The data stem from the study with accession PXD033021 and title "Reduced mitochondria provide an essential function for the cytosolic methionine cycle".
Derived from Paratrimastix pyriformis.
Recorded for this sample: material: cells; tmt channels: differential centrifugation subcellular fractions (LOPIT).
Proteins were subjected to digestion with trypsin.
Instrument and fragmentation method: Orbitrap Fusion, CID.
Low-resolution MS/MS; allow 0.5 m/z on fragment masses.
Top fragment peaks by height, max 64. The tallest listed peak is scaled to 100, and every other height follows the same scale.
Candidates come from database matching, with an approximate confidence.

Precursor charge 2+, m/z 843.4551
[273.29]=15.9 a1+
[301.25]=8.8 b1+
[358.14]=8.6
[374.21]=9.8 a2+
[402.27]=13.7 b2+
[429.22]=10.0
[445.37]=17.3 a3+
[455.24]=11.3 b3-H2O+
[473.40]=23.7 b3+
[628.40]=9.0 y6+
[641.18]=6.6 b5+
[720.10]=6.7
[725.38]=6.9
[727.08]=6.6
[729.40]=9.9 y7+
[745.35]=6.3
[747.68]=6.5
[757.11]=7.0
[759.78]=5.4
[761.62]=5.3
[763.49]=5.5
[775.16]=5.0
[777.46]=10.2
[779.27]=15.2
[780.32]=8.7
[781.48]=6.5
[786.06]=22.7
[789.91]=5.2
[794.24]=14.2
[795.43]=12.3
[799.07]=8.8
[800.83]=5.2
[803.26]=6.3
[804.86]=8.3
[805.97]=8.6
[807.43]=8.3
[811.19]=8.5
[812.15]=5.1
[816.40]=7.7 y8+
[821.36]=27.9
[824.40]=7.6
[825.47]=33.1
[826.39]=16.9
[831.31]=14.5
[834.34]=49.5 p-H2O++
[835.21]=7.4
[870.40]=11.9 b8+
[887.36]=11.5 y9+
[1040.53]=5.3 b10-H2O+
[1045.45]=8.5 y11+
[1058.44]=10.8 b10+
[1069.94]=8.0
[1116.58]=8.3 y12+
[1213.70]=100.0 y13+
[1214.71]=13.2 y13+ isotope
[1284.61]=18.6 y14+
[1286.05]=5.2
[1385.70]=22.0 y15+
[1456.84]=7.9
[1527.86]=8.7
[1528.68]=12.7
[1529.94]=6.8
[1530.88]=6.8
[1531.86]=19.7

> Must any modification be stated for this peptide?
Yes. Modification list: a TMT 6/10/11-plex tag on the N-terminus.

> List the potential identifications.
{"(tmt)-ATAPASAASTPTSPAR": "near certain, 99%"}

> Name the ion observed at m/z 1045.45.
For m/z 1045.45, the assignment is y11+: the last 11 residues (SAASTPTSPAR), charge 1+.